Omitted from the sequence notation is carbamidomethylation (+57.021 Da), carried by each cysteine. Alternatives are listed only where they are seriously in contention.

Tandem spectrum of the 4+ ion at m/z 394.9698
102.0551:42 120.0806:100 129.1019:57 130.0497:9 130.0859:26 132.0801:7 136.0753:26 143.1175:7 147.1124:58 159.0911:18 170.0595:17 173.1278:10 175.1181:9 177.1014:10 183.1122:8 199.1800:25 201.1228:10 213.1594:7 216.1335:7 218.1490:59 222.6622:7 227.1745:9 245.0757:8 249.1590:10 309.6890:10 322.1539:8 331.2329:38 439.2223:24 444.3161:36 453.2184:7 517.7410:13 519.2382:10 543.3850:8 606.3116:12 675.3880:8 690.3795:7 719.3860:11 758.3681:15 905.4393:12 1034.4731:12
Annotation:
  147.1124 y1 +K
  218.1490 y2 +A
  331.2329 y3 +I
  444.3161 y4 +L
  222.6622 y4++
  543.3850 y5 +V
  129.1019 b2++ +KK
  758.3681 b7
  905.4393 b8 +F
  453.2184 b8++
  1034.4731 b9 +E
  517.7410 b9++
  130.0859 y1-NH3
  201.1228 y2-NH3
  199.1800 int(LI-CO)
  213.1594 int(VL)
  227.1745 int(LI)
  245.0757 int(ED)
  102.0551 immonium E
  120.0806 immonium F
Peptide: KKAEDEGFEVLIAK
Probability: 99%
Modifications: none
Monoisotopic mass: 1575.8508 Da
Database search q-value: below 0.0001
Measured neutral mass: 1575.850 Da
Residues the ladder does not order: A3-G7

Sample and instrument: The biological material was derived from Marchantia polymorpha. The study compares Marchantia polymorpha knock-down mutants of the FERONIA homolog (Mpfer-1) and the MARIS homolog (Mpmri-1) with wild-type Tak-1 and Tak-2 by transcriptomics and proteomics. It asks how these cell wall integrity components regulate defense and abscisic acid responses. Sample conditions: run type: fraction series; material: thallus with rhizoids; pooled conditions: Tak-1, Tak-2, Mpfer-1, Mpmri-1; extract: strong cation exchange fractionation; fraction: SCX fraction 8. Digestion protease: trypsin. Setup: Q Exactive Plus, HCD.